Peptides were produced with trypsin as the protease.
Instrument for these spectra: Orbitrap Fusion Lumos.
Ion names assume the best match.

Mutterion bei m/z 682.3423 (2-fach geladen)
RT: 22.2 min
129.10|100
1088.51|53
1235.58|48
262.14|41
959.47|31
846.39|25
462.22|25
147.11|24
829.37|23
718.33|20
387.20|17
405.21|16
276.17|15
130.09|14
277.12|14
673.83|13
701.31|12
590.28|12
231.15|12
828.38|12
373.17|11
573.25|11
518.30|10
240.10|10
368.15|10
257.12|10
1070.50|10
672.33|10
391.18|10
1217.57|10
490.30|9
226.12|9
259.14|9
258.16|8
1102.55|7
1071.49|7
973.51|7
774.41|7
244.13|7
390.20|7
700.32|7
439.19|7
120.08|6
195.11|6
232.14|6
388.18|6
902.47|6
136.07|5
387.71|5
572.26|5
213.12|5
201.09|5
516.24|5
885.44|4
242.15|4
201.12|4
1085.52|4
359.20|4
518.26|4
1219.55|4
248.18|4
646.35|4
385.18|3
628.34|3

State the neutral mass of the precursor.
1362.670 Da [(m/z − 1.00728) × 2].

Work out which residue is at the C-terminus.
Lysine, written K.

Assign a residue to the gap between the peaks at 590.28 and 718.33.
That is a gap of 128.05, so it matches glutamine (Q) (residue mass 128.06).

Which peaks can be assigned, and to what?
120.08: imm F
129.10: y1-H2O
130.09: y1-NH3
147.11: y1
201.09: int AE
242.15: int IQ
244.13: y2-H2O
248.18: a2
257.12: int QQ
258.16: b2-H2O
259.14: b2-NH3
262.14: y2
276.17: b2
277.12: int FE
373.17: y3-H2O
385.18: int QQQ
387.20: b3-H2O
387.71: b6++
388.18: b3-NH3
390.20: int FEI
391.18: y3
405.21: b3
462.22: y4
490.30: a4
518.26: int FEIQ
518.30: b4
572.26: y5-H2O
573.25: y5-NH3
590.28: y5
628.34: b5-H2O
646.35: b5
673.83: prec-NH3++
700.32: y6-H2O
701.31: y6-NH3
718.33: y6
774.41: b6
828.38: y7-H2O
829.37: y7-NH3
846.39: y7
885.44: b7-NH3
902.47: b7
959.47: y8
973.51: b8
1070.50: y9-H2O
1071.49: y9-NH3
1085.52: b9-NH3
1088.51: y9
1102.55: b9
1217.57: b10
1235.58: y10

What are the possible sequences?
KFEIQQQAEDK [firm, 99%]

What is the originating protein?
Aminopeptidase N (Fjoh_1348, A5FK89), residues 487 to 497.

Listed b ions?
b2, b3, b4, b5, b6, b7, b8, b9 and b10.

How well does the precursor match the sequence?
Against the calculated m/z of 682.3462, the error is -5.8 ppm.

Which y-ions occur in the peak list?
y1, y2, y3, y4, y5, y6, y7, y8, y9 and y10.